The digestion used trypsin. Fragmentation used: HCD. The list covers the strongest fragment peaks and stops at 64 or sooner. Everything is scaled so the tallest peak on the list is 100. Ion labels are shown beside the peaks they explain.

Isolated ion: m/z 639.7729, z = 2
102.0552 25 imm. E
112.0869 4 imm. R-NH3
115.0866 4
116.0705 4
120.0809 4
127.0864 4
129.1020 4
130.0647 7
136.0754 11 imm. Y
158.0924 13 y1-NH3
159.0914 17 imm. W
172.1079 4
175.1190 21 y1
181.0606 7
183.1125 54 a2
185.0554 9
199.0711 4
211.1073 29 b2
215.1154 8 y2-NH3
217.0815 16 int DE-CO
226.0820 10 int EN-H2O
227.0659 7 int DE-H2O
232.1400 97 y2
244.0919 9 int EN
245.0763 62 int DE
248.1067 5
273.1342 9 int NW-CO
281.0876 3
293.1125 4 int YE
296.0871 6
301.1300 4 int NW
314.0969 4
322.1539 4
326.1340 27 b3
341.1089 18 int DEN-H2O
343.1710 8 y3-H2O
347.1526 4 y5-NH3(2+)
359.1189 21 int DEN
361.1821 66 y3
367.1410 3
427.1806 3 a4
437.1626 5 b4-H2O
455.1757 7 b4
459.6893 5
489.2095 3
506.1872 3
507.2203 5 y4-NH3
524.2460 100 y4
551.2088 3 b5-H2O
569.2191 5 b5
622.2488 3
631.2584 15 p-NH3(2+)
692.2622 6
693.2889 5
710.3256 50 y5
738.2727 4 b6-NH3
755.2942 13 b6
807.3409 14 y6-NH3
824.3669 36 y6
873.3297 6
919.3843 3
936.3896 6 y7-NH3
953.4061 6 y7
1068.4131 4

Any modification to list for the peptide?
Affirmative: cyclisation to pyroglutamate on the N-terminus.

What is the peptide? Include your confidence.
- [Gln->pyro-Glu]-QVDENWYEGR: 99%

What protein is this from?
Sorbin and SH3 domain-containing protein 1 (SORBS1, Q9BX66), residues 899 to 908.